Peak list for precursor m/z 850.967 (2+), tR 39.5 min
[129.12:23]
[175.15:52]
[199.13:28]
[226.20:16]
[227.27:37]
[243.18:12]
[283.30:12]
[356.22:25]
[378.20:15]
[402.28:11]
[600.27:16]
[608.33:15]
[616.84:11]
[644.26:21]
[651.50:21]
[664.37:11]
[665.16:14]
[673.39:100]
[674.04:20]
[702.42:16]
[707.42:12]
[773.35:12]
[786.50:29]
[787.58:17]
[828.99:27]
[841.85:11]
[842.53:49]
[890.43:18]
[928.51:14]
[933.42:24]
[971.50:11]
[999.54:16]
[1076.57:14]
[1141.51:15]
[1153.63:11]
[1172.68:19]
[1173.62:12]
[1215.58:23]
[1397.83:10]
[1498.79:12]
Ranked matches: unknown
Observed mass: 1699.919 Da

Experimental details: Taxon: Homo sapiens. Recorded for this sample: run type: fraction series; strain: HCCLM3; material: cultured cells; health: hepatocellular carcinoma; medium: DMEM with 10% fetal bovine serum; extract: whole-cell lysate tryptic peptides, high-pH reversed-phase fractionated; fraction: 5. The digestion used trypsin. Instrument: Q Exactive HF (fragmentation by HCD). Fragment m/z values are accurate only to about 0.5.